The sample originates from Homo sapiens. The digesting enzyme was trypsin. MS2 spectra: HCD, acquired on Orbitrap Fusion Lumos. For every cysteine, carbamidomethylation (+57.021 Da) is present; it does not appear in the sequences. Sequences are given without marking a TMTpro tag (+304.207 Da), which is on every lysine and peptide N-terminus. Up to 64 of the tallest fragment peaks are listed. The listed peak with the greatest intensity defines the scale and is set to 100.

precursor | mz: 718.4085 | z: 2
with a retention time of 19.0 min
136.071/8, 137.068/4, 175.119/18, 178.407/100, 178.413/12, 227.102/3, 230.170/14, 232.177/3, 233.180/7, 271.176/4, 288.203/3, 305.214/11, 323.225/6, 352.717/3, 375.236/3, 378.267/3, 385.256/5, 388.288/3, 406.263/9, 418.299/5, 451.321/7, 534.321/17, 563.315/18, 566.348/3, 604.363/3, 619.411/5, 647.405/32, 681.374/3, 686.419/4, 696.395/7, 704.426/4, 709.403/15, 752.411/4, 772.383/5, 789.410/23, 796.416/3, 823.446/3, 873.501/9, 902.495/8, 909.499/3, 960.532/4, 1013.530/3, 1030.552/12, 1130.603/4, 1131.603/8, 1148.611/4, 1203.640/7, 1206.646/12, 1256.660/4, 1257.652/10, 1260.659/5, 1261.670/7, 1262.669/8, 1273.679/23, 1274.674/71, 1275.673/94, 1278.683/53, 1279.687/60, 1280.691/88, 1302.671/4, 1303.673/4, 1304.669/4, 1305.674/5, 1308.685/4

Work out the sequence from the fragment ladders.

Given a precursor m/z of 718.4085 and a charge of 2+, the neutral mass equals 1434.802 Da.

Starting from water plus a proton (19.018), the y series reads from the C-terminus:
y1 175.119: +156.101 = R
y2 288.203: +113.084 = L/I
y3 375.236: +87.033 = S
y5 563.315: +188.079 = a gap that may be G + M, or S + T (this step gives no order)
y7 789.410: +226.095 = a gap that may be E + P (this step gives no order)
y8 902.495: +113.085 = L/I
y9 1030.552: +128.057 = Q
From the final y ion to the whole peptide (MH+): 405.26 = T with the terminal +304.21

b ions, from the N-terminus, starting at a proton (1.007):
b1 406.263: +405.256 = T with the terminal +304.21
b2 534.321: +128.058 = Q
b3 647.405: +113.084 = L/I
b5 873.501: +226.096 = a gap that may be E + P (this step gives no order)
b6 960.532: +87.031 = S
b8 1148.611: +188.079 = a gap that may be G + M, or S + T (this step gives no order)
Mass difference, last b ion to MH+ minus H2O: 269.19 = a gap that may be L/I + R (this step gives no order)

Given the precursor mass, the b ion at 960.532 and the y ion at 375.236 break bonds that are 101.05 apart: T

That gives TQL[gap 226.096]STSLR; these steps do not settle the rest. Leu and Ile weigh the same, so both are written L.

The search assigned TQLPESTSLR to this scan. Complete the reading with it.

226.096 Da is PE, whose residues add up to 226.095.
Whole peptide: calculated 1434.800 Da, measured 1434.802.

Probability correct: 99%
Ions assigned: 175.119 = y1 | 288.203 = y2 | 375.236 = y3 | 563.315 = y5 | 789.410 = y7 | 902.495 = y8 | 1030.552 = y9 | 406.263 = b1 | 534.321 = b2 | 647.405 = b3 | 873.501 = b5 | 960.532 = b6 | 1148.611 = b8 | 271.176 = y2-NH3 | 772.383 = y7-NH3 | 1013.530 = y9-NH3 | 1130.603 = b8-H2O | 378.267 = a1 | 619.411 = a3 | 709.403 = precursor-H2O^2 | 305.214 = intact tag